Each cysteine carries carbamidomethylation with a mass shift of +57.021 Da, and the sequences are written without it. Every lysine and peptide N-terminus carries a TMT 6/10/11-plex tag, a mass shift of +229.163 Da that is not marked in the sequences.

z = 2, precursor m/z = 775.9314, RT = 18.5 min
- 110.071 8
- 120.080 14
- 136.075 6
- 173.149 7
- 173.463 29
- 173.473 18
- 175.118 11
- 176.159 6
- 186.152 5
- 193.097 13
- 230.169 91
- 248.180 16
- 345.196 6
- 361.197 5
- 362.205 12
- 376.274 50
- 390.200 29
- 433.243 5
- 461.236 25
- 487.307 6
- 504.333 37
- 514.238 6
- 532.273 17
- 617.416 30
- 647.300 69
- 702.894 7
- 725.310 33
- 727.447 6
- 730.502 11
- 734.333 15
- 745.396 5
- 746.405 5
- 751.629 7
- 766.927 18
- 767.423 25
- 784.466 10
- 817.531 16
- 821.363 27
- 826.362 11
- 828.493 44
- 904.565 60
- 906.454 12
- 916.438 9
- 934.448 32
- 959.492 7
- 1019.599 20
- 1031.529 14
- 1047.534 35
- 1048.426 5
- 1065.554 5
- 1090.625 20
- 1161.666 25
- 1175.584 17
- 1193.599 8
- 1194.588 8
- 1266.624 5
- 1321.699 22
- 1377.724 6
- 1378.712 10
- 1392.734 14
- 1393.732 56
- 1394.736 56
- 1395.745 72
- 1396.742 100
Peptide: CAADSSLLQK
P(correct): 99%
Also possible: n/a
Mods: only the fixed ones
Molecular formula: C60[13C]8H117N15[15N]2O21S
Monoisotopic mass: 1549.8540 Da
Explained intensity: 52%
From protein: Pyrimidine-specific carbamoyl phosphate synthase-aspartate carbamoyl transferase (CTHT_0032600, G0S583)
Position in protein: 425-434
Protein's organism: Chaetomium thermophilum
Observed mass: 1549.848 Da
Assignments: {"cleaved tag": 230.169, "b4": 647.300, "y6": 904.565, "y1": 376.274, "y2": 504.333, "b8": 1047.534, "b7": 934.448, "y3": 617.416, "b1": 390.200, "b6": 821.363, "p-NH3++": 767.423, "y9": 1161.666, "b2": 461.236, "y8": 1090.625, "y7": 1019.599, "p-H2O++": 766.927, "b3": 532.273, "b9": 1175.584, "y5": 817.531, "b5": 734.333, "a1": 362.205, "a7": 906.454, "y4": 730.502, "b7-H2O": 916.438, "y2-NH3": 487.307, "a2": 433.243}
Looks chimeric with: GCYDTPGLTIAR, charge 2, m/z 776.90; its peaks: y1 175.118, b4 725.310, y7 727.447, b5 826.362, y8 828.493

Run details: The sample was prepared from Thermochaetoides thermophila. Recorded for this sample: strain: CGMCC 3.17990; material: mycelium; medium: CCM medium; time: 3 days growth; temperature: 30, 50 and 55 °C mixed in one TMT set; fraction: 5. enzyme=trypsin. The instrument in this experiment was Q Exactive Plus; ions were fragmented by HCD.